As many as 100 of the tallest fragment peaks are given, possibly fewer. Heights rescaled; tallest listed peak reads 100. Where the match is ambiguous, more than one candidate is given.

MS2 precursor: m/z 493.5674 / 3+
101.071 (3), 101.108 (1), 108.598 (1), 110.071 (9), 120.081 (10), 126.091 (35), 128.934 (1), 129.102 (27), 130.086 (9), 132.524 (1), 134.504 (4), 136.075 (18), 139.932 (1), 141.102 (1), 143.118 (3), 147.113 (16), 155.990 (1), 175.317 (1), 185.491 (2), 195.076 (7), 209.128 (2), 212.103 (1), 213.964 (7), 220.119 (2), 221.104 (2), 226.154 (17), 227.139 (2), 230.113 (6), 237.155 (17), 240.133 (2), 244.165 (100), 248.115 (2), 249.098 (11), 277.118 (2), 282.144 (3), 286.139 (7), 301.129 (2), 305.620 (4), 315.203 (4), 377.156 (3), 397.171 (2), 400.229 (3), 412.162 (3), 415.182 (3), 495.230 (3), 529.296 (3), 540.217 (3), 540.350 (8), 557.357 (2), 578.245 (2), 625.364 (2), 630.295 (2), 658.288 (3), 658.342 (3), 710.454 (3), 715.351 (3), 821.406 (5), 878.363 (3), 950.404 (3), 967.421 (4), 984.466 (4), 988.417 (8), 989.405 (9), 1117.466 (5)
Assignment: TQQHYYEK[+42.0106]DPK
Confidence: firm, 99%
Mods: acetylation on K8
Matched intensity: 67%
Bond coverage: 7 of 10
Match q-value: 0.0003
Measured neutral mass: 1477.680 Da
Stretches of unproven order: T1-Q2, Q3-H4, K8-D9
Fragment annotation: 244.165 y(2); 126.091 Imm-K(ac)-NH3; 129.102 y(1)-H2O; 136.075 Imm-Y; 226.154 y(2)-H2O; 147.113 y(1); 110.071 Imm-H; 130.086 y(1)-NH3; 286.139 internal-K[+42.0106]D; 230.113 b(2); 821.406 y(6); 984.466 y(7); 950.404 b(7); 529.296 y(4); 415.182 internal-EK[+42.0106]D; 101.071 Imm-Q; 495.230 b(4); 658.342 y(5); 658.288 b(5); 143.118 Imm-K(ac); 630.295 a(5); 248.115 b(4)++; 397.171 internal-EK[+42.0106]D-H2O; 578.245 internal-YEK[+42.0106]D; 301.129 internal-HY; 227.139 y(2)-NH3; 212.103 b(2)-H2O; 101.108 Imm-K

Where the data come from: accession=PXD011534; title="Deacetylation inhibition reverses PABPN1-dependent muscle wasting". The specimen is from Mus musculus. Experimental condition: genotype: PABPN1 knockdown (shRNA); extract: acetyl-lysine peptide enrichment. Proteins were cut into peptides with trypsin. Data were collected on Q Exactive.